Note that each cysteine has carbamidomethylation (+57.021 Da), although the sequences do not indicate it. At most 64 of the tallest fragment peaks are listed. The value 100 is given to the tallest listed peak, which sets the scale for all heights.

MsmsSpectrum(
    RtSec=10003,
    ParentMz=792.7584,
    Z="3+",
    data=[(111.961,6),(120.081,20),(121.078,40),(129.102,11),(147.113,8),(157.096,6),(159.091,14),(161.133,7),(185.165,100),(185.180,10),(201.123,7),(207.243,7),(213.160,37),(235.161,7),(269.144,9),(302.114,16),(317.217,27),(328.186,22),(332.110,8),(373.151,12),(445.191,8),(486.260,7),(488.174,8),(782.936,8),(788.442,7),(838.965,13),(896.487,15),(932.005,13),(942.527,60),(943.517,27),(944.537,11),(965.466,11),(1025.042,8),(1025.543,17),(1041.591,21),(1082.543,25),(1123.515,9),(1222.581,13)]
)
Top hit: IVDWADITNAHVVPGSGIVDGLK
Estimated probability: 90%
Competing matches: none found
Mods: none | Elemental formula: C107H170N28O33 | Theoretical neutral mass: 2375.2485 Da | Precursor error: +2.0 ppm | Backbone bonds with an ion: 10 of 22 | Order not fixed by the main ion series: I1-V2, I7-V12, P14-G15, S16-D20, G21-L22
Interpreted peaks:
185.17,a2
942.53,y10
213.16,b2
317.22,y3
1082.54,y21++
328.19,b3
1041.59,y11
1025.54,y20++ isotope
302.11,DW internal
896.49,y18++
159.09,imm. W
932.01,y19++
838.97,y17++
373.15,DWA internal
129.10,y1-H2O
488.17,DWAD internal
147.11,y1
1025.04,y20++
788.44,y8

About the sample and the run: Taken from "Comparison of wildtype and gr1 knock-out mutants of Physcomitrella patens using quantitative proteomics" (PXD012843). The sample analysed here came from Physcomitrium patens. Sample conditions: material: protonema; treatment: low light; mixed genotypes: wild type background (plastid roGFP2 sensor line) and gr1 knockout. The protease used was trypsin. Instrument used: Q Exactive. Fragmentation used: HCD.